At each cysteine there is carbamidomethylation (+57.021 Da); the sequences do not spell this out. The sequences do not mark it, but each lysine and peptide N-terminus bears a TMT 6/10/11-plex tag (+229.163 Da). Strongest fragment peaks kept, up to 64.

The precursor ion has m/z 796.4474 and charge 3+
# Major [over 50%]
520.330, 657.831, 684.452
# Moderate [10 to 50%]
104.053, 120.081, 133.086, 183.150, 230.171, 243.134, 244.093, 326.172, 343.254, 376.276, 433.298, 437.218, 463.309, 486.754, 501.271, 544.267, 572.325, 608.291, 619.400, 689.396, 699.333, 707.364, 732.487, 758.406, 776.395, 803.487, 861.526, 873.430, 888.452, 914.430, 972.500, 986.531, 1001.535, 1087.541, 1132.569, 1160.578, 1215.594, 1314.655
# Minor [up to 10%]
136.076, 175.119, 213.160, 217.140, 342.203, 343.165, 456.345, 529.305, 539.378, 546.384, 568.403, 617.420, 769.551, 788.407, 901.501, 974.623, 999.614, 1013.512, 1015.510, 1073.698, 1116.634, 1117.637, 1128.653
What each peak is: y1 +K 376.276, y2 +S 463.309, y3 +G 520.330, y4 +V 619.400, y5 +L 732.487, y6 +E 861.526, b4 572.325, b5 +W 758.406, b6 +D 873.430, b7 +V 972.500, b9 +DQ 1215.594, b10 +V 1314.655, internal VIE 342.203, internal VDQ 343.165, cleaved tag 230.171
Assignment: AAAEWDVDQVVIELVGSK
Confidence in the match: 0.99
Molecular formula: C102[13C]8H177N23[15N]2O33 | Calculated mass: 2386.3150 Da | Matched intensity: 36% | Cleavages seen: 12 of 17 | Neutral mass: 2386.320 Da

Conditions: The biological material was derived from Rattus norvegicus. The sample: material: adenohypophysis; multiplexed conditions: negative control and GnRH (gonadorelin) treated. Peptides were produced with trypsin as the protease. Instrument and fragmentation method: Q Exactive HF, HCD.